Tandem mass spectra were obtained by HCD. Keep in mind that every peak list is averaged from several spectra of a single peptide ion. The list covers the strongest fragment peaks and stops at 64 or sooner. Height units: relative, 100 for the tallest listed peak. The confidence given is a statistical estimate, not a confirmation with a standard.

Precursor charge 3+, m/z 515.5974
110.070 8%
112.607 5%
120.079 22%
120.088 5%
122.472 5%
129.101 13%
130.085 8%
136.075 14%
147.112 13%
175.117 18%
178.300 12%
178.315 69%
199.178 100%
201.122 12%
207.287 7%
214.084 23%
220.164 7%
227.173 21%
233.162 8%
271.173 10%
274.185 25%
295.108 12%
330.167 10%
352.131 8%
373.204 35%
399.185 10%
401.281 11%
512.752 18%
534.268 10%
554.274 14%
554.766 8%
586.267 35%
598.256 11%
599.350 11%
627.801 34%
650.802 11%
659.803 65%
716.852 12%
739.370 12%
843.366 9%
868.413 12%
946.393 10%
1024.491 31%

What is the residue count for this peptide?
13 residues in total.

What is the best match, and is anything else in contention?
LIFM[+15.9949]GVEHTQPEK
Confidence: secure, 99%

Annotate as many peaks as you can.
immonium H = 110.070, immonium F = 120.079, y1-H2O+ = 129.101, y1-NH3+ = 130.085, y1+ = 147.112, a2+ = 199.178, b2+ = 227.173, FM[+15.9949] internal = 295.108, FM[+15.9949]G internal = 352.131, y3+ = 373.204, y9++ = 512.752, y10-CH4SO++ = 554.274, y10-CH4SO++ isotope = 554.766, y10++ = 586.267, y11-CH4SO++ = 627.801, y11-H2O++ = 650.802, y11++ = 659.803, y6+ = 739.370, y7+ = 868.413, y9+ = 1024.491

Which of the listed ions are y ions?
y1, y3, y6, y7, y9, y10 and y11.

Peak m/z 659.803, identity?
It is y11++ at m/z 659.803: the last 11 residues (FMGVEHTQPEK), charge 2+.